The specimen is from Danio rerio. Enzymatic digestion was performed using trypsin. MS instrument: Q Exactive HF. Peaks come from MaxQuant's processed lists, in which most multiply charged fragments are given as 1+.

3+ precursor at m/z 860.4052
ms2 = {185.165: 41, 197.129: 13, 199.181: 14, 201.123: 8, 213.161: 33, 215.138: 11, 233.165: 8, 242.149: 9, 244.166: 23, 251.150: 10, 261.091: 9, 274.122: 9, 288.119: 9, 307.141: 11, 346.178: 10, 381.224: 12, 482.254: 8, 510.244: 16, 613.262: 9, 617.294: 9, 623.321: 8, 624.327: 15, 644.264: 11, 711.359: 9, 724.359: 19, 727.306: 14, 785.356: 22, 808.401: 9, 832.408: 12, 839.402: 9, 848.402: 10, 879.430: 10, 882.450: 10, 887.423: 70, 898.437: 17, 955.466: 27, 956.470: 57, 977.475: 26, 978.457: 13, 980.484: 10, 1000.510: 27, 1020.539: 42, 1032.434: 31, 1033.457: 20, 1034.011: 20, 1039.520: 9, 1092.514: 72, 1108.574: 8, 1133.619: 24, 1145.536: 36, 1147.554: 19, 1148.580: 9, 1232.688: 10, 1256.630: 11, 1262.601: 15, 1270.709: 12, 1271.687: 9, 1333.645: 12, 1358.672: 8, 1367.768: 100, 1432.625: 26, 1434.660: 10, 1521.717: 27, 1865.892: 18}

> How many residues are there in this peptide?
The peptide has 22 residues.

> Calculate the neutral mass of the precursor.
2578.194 Da, i.e. (m/z − 1.00728) × 3.

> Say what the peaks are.
244.166 (y2), 381.224 (y3), 724.359 (y6), 887.423 (y7), 1000.510 (y8), 1262.601 (y10), 1333.645 (y11), 617.294 (b5), 1032.434 (b9), 1145.536 (b10), 1432.625 (b13), 288.119 (internal TAD)

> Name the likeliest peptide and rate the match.
KMEIDNGEDLTADFLYDEVHPK
Certainty: 99%

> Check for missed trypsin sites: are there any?
No cut occurred after K1, so the count is 1.

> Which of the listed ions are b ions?
b5, b9, b10 and b13.

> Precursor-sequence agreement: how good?
The calculated m/z is 860.4039, so the error is +1.6 ppm.

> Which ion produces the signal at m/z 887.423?
It is y7 at m/z 887.423: the last 7 residues (YDEVHPK), charge 1+.